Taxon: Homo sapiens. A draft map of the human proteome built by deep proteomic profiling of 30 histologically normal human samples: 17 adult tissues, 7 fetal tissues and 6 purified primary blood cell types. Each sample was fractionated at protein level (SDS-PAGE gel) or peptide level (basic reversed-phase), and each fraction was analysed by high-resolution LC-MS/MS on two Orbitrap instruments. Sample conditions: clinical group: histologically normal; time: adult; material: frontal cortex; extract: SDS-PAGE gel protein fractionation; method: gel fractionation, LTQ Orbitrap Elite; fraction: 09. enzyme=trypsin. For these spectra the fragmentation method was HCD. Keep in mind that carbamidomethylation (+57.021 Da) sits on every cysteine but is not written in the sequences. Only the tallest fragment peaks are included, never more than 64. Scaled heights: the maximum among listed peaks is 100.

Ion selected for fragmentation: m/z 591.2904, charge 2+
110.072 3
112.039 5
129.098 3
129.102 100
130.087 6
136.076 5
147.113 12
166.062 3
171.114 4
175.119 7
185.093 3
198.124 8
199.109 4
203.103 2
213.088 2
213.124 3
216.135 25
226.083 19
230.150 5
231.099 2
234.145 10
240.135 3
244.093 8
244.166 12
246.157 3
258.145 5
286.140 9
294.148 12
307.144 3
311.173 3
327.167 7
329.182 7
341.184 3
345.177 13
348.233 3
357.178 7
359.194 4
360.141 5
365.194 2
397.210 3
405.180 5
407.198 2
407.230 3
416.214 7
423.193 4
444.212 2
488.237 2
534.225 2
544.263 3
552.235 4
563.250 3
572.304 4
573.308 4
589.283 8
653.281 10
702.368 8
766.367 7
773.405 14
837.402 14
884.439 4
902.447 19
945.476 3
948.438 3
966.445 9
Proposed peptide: SKEALTEEM[Oxidation]K
Match confidence: 99%
Modifications: oxidation on M9
Elemental formula: C48H84N12O20S
Calculated monoisotopic mass: 1180.5646 Da
Precursor mass error: +1.4 ppm
Intensity explained: 67%
Protein: Protein phosphatase 1 regulatory subunit 21 (PPP1R21, Q6ZMI0)
Residues: 709-718
Residues the ladder does not order: S1-K2
Peaks accounted for:
y1-H2O	129.102
b2	216.135
y8-CH4SO	902.447
y7-CH4SO	773.405
y7	837.402
b3	345.177
y1	147.113
y2	294.148
y5	653.281
y8	966.445
b2-H2O	198.124
y5-CH4SO	589.283
y6-CH4SO	702.368
b3-H2O	327.167
y6	766.367
b4	416.214
internal KEA	329.182
y1-NH3	130.087
y3-H2O	405.180
y2-CH4SO	230.150
internal TEE	360.141
y4	552.235
y3-CH4SO	359.194
y3	423.193
b2-NH3	199.109
internal KEA-H2O	311.173
y8-H2O	948.438
y4-CH4SO	488.237
y4-H2O	534.225